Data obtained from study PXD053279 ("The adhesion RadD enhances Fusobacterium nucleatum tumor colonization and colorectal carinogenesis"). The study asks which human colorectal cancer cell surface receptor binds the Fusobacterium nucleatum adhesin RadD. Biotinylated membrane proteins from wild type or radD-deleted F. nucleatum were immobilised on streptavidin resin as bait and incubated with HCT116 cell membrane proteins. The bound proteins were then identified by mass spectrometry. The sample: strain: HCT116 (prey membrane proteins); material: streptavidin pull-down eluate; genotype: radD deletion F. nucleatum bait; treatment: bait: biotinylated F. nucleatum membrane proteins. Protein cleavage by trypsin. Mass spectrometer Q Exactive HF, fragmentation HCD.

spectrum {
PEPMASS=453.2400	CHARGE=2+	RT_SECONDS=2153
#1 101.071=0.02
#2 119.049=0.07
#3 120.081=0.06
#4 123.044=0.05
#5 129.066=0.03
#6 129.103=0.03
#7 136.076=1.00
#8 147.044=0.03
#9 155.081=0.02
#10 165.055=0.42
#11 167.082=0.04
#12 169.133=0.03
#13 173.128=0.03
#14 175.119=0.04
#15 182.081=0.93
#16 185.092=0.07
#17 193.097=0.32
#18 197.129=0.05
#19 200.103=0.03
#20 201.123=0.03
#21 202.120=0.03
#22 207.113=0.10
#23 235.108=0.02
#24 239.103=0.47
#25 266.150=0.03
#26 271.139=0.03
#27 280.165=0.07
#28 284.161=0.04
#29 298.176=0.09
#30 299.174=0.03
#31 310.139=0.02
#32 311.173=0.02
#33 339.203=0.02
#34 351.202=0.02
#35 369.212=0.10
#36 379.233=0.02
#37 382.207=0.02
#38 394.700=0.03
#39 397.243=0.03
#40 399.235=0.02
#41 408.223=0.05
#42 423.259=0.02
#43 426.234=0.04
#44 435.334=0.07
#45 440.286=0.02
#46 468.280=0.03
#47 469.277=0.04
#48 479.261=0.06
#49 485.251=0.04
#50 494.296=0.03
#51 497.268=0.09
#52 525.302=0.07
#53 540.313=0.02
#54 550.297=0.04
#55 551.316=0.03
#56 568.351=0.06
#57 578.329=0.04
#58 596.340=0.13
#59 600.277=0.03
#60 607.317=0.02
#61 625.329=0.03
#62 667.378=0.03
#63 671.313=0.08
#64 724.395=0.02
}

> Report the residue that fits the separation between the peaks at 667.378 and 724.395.
The gap comes to 57.017. The residue that fits is glycine (G), residue mass 57.021.

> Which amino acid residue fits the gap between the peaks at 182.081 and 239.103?
The two peaks differ by 57.022; this matches glycine (G), residue mass 57.021.

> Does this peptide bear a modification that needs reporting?
No modifications to list.

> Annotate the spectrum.
182.081 y1, 239.103 y2, 310.139 y3, 197.129 b2, 284.161 b3, 397.243 b4, 468.280 b5, 525.302 b6, 596.340 b7, 667.378 b8, 724.395 b9, 266.150 b3-H2O, 379.233 b4-H2O, 578.329 b7-H2O, 169.133 a2, 440.286 a5, 101.071 AG-CO internal, 129.066 AG internal, 167.082 PS-H2O internal, 173.128 SL-CO internal, 185.092 PS internal, 200.103 AGA internal, 201.123 SL internal, 271.139 AGAA internal, 280.165 PSL-H2O internal, 298.176 PSL internal, 369.212 PSLA internal, 426.234 PSLAG internal, 497.268 PSLAGA internal, 136.076 imm Y

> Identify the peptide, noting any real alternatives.
VPSLAGAAGY, 0.99

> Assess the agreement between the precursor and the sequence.
The calculated m/z comes out at 453.2400, for an error of 0.0 ppm.

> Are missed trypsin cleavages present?
Count: 0.

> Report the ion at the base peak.
Peak at m/z 136.076, assigned imm Y: the immonium ion of tyrosine.